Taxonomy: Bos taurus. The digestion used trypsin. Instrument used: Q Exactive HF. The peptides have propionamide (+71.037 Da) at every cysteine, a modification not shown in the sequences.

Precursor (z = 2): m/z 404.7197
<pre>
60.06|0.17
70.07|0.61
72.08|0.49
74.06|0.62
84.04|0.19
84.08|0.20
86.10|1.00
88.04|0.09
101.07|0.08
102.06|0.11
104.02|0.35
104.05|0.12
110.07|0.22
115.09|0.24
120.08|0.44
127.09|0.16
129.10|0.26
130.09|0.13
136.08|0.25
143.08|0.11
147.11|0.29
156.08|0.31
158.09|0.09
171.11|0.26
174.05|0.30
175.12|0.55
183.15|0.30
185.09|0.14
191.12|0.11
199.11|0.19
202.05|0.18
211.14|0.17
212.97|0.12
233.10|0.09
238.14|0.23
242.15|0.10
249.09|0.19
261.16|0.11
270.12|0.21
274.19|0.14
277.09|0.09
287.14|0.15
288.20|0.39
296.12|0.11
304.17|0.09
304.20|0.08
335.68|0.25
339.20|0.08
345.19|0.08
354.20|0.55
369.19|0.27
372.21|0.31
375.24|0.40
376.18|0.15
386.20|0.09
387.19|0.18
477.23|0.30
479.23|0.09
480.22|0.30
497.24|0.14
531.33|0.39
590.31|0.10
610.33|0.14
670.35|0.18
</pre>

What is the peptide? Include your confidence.
#1 TPIQVGGH (prob. 99%)

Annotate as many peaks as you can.
- 86.10: imm. L/I
- 74.06: a1+
- 70.07: imm. P
- 354.20: y7++
- 72.08: imm. V
- 156.08: y1+
- 480.22: y5-NH3+
- 369.19: y4+
- 171.11: a2+
- 110.07: imm. H
- 270.12: y3+
- 84.04: imm. Q-NH3
- 199.11: b2+
- 610.33: y6+
- 497.24: y5+
- 339.20: internal-PIQ
- 101.07: imm. Q

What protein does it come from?
Hydroxylysine kinase (HYKK, A5PJU6), residues 282 to 289.

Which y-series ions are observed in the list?
y1, y3, y4, y5, y6 and y7.